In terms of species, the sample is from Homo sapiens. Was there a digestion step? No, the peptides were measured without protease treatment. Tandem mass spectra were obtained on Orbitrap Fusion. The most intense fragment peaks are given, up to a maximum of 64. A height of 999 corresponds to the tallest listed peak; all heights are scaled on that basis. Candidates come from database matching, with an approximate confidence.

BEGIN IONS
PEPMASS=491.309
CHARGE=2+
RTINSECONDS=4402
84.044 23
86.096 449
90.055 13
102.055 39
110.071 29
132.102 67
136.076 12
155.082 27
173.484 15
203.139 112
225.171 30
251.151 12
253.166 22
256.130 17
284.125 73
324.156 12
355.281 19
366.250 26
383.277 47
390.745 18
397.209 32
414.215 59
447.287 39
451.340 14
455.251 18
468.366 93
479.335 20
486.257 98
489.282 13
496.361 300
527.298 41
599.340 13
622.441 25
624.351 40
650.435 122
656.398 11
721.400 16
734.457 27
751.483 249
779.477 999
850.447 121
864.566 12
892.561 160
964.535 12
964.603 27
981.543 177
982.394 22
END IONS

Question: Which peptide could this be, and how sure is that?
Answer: RLLLPGELA
Confidence in the match: 99%

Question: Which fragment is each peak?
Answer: 90.055 = y1; 203.139 = y2; 486.257 = y5; 599.340 = y6; 383.277 = b3; 496.361 = b4; 650.435 = b6; 779.477 = b7; 892.561 = b8; 253.166 = b2-NH3; 366.250 = b3-NH3; 479.335 = b4-NH3; 355.281 = a3; 468.366 = a4; 622.441 = a6; 751.483 = a7; 864.566 = a8; 155.082 = PG internal; 284.125 = PGE internal; 397.209 = LPGE internal; 84.044 = imm(E-H2O); 86.096 = imm(L/I); 102.055 = imm(E)

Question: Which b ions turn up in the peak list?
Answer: b3, b4, b6, b7 and b8.

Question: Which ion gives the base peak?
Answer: m/z 779.477, ion b7, the first 7 residues (RLLLPGE), charge 1+.

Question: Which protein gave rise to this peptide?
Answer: Histone H2B type 3-B (H2BC26, Q8N257), residues 100 to 108; it is shared, with other genes numbering 15.